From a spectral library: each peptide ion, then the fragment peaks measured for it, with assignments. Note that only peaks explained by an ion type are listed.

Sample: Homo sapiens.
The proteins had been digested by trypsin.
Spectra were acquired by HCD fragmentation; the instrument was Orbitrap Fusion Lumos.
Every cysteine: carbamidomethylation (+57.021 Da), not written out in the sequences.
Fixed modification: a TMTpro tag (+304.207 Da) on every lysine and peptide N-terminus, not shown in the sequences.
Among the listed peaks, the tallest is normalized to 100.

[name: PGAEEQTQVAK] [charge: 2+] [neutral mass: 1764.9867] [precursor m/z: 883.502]
305.214 55% = whole tag / 451.320 100% = y1+ / 459.290 25% = b2+ /
502.330 11% = a3+ / 522.357 91% = y2+ / 530.326 40% = b3+ /
621.426 52% = y3+ / 659.369 51% = b4+ / 749.484 19% = y4+ /
760.416 9% = a5+ / 788.411 47% = b5+ / 850.533 38% = y5+ /
888.478 10% = a6+ / 916.471 46% = b6+ / 978.584 9% = y6+ /
1017.516 20% = b7+ / 1107.636 20% = y7+ / 1108.637 25% = y7+ isotope /
1145.577 44% = b8+ / 1236.679 9% = y8+ / 1244.646 31% = b9+ /
1315.682 20% = b10+
$$$$
Reliability: 0.99

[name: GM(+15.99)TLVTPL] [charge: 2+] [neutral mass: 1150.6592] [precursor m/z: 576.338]
171.113 5% = TP-CO internal / 199.108 3% = TP internal / 201.123 4% = VT internal /
229.155 100% = y2+ / 305.215 2% = whole tag / 330.202 12% = y3+ /
362.236 4% = b1+ / 445.274 2% = b2-CH4SO+ / 509.272 8% = b2+ /
546.321 7% = b3-CH4SO+ / 582.324 3% = a3+ / 592.309 7% = b3-H2O+ /
610.319 36% = b3+ / 659.405 15% = b4-CH4SO+ / 695.409 8% = a4+ /
705.393 3% = b4-H2O+ / 723.404 31% = b4+ / 758.473 17% = b5-CH4SO+ /
794.477 4% = a5+ / 822.472 19% = b5+ / 859.521 10% = b6-CH4SO+ /
895.524 1% = a6+ / 905.508 3% = b6-H2O+ / 923.519 10% = b6+
$$$$
Reliability: 0.99

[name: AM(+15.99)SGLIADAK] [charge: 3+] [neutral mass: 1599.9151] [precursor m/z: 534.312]
157.133 3% = IA-CO internal / 159.076 4% = AD-CO internal / 185.128 2% = IA internal /
187.071 2% = AD internal / 261.682 1% = y2++ / 300.155 5% = IAD internal /
305.214 5% = whole tag / 376.251 13% = b1+ / 451.320 43% = y1+ /
459.289 1% = y6-NH3++ / 522.357 43% = y2+ / 523.287 10% = b2+ /
546.320 1% = b3-CH4SO+ / 603.342 11% = b4-CH4SO+ / 610.319 4% = b3+ /
619.373 3% = y3-H2O+ / 637.384 50% = y3+ / 639.346 2% = a4+ /
649.329 4% = b4-H2O+ / 667.340 82% = b4+ / 690.410 3% = y4-H2O+ /
708.421 47% = y4+ / 716.426 18% = b5-CH4SO+ / 752.429 20% = a5+ /
762.413 1% = b5-H2O+ / 780.424 100% = b5+ / 821.505 7% = y5+ /
829.510 2% = b6-CH4SO+ / 893.508 5% = b6+
$$$$
Reliability: 0.99

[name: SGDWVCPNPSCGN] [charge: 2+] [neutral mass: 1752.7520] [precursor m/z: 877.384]
184.108 7% = PN-CO internal / 190.064 3% = CG-CO internal / 212.103 23% = PN internal /
218.059 12% = CG internal / 248.070 7% = SC internal / 258.090 6% = CP internal /
305.091 3% = SCG internal / 305.214 3% = whole tag / 327.112 24% = PSC-H2O internal /
332.102 9% = y3-H2O+ / 333.086 10% = y3-NH3+ / 345.122 11% = PSC internal /
350.112 35% = y3+ / 372.133 13% = CPN internal / 392.246 10% = b1+ /
396.187 5% = PNPS internal / 402.144 10% = PSCG internal / 420.118 3% = y4-NH3+ /
437.144 9% = y4+ / 449.269 4% = b2+ / 516.186 11% = y5-H2O+ /
517.170 20% = y5-NH3+ / 534.197 93% = y5+ / 556.218 6% = PNPSC internal /
564.295 78% = b3+ / 648.239 6% = y6+ / 722.379 16% = a4+ /
728.265 6% = y7-NH3+ / 745.293 19% = y7+ / 750.374 82% = b4+ /
821.447 25% = a5+ / 831.432 4% = b5-H2O+ / 849.442 100% = b5+ /
905.322 7% = y8+ / 981.477 32% = a6+ / 1009.472 90% = b6+ /
1192.573 9% = a8+ / 1220.568 42% = b8+
$$$$
Reliability: 0.99